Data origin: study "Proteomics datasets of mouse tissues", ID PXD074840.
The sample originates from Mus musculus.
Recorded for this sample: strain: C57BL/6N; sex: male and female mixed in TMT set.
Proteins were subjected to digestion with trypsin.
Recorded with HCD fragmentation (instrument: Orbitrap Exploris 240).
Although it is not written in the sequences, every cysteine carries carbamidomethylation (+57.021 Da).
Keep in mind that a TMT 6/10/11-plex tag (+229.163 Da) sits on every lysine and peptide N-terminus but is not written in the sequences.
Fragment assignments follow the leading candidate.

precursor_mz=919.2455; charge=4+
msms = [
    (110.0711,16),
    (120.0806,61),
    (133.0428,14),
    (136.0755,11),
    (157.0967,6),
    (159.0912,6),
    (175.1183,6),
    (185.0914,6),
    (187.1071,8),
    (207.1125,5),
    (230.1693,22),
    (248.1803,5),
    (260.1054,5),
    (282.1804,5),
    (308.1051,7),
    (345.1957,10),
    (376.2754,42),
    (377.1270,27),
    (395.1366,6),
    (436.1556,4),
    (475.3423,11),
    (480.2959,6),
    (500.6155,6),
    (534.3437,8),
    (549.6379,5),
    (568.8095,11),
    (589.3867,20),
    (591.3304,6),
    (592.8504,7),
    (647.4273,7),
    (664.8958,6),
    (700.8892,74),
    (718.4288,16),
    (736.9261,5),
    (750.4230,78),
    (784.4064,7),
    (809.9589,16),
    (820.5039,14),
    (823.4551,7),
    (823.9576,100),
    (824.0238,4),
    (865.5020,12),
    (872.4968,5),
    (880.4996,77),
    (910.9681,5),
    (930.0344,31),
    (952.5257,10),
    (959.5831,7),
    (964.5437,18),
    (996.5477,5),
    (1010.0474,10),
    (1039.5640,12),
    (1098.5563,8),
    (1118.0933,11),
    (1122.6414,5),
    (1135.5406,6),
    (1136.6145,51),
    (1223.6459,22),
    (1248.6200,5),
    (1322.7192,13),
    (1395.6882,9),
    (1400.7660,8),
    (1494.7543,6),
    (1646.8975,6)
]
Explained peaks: 823.9576: b12++, 750.4230: b11++, 880.4996: b13++, 700.8892: b10++, 120.0806: immonium F, 1136.6145: y8, 376.2754: y1, 930.0344: b14++, 377.1270: int(CFS-H2O), 230.1693: intact tag, 1223.6459: y9, 589.3867: y3, 718.4288: y4, 133.0428: immonium C(cam), 1322.7192: y10, 1039.5640: y7, 865.5020: y5, 136.0755: immonium Y, 568.8095: y8++, 475.3423: y2, 1118.0933: b17-H2O++, 1010.0474: b15++, 952.5257: y6, 187.1071: int(SV), 1400.7660: b10, 592.8504: b8++, 959.5831: b6, 308.1051: int(CF), 157.0967: int(SP-CO), 185.0914: int(SP), 395.1366: int(CFS), 480.2959: b6++, 1646.8975: b12, 260.1054: int(VC)
Candidates, best first:
#1 LRPLSYPQTDVFLVCFSVVSPSSFENVK: 99%
PTMs: only the fixed ones
Theoretical neutral mass: 3672.9631 Da
Backbone bonds with an ion: 18 of 27
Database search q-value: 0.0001
From protein: Cell division control protein 42 homolog (Cdc42, P60766)